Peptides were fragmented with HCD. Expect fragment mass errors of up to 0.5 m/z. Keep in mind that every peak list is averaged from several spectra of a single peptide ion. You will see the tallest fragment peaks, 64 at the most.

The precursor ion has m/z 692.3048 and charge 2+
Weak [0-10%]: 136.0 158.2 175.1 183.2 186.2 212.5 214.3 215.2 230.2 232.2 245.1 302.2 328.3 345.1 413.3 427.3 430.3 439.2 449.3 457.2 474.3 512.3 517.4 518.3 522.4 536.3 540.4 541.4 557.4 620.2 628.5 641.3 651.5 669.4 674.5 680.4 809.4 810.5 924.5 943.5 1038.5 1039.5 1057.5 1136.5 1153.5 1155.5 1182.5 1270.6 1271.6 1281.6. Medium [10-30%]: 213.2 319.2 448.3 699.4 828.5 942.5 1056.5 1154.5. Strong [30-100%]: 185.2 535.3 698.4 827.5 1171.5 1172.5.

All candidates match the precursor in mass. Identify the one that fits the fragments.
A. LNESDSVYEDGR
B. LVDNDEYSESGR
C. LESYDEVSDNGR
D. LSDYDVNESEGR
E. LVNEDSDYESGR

Select B (LVDNDEYSESGR).

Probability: 99%
Peak labels: 158.2 (y1-NH3), 175.1 (y1), 185.2 (a2), 213.2 (b2), 215.2 (y2-NH3), 232.2 (y2), 302.2 (y3-NH3), 319.2 (y3), 328.3 (b3), 430.3 (y4-H2O), 448.3 (y4), 449.3 (y4 isotope), 517.4 (y5-H2O), 518.3 (y5-NH3), 535.3 (y5), 536.3 (y5 isotope), 540.4 (b5-NH3), 557.4 (b5), 669.4 (b6-NH3), 680.4 (y6-H2O), 698.4 (y6), 699.4 (y6 isotope), 809.4 (y7-H2O), 827.5 (y7), 828.5 (y7 isotope), 924.5 (y8-H2O), 942.5 (y8), 943.5 (y8 isotope), 1038.5 (y9-H2O), 1039.5 (y9-NH3), 1056.5 (y9), 1057.5 (y9 isotope), 1153.5 (y10-H2O), 1154.5 (y10-NH3), 1155.5 (y10-NH3 isotope), 1171.5 (y10), 1172.5 (y10 isotope), 1270.6 (y11), 1271.6 (y11 isotope)